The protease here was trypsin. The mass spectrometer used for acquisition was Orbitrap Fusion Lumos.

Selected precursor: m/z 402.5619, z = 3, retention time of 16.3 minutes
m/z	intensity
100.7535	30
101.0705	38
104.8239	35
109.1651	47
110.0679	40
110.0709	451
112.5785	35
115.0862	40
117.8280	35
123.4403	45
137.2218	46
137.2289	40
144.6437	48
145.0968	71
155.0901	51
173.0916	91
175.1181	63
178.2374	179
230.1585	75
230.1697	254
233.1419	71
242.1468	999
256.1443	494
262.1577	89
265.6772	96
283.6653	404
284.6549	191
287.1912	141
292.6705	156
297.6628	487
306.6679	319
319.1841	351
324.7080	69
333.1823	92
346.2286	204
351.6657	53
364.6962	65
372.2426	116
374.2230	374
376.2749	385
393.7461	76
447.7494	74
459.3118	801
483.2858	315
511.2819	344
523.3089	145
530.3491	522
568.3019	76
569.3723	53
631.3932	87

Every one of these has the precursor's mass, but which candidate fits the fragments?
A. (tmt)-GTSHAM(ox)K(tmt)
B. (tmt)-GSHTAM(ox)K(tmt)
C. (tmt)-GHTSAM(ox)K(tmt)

Answer B: (tmt)-GSHTAM(ox)K(tmt).

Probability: 98%
Explained peaks: y(2)-CH4SO 459.3118, y(3)-CH4SO 530.3491, b(3)(2+) 256.1443, b(4)-H2O(2+) 297.6628, imm H 110.0709, y(1) 376.2749, b(2) 374.2230, b(3) 511.2819, b(4)(2+) 306.6679, a(3) 483.2858, tag ion 230.1697, a(2) 346.2286, y(2) 523.3089, b(1) 287.1912, b(5)-H2O(2+) 333.1823, internal-TA 173.0916, y(2)(2+) 262.1577, y(4)-CH4SO 631.3932, y(2)-CH4SO(2+) 230.1585, internal-TA-CO 145.0968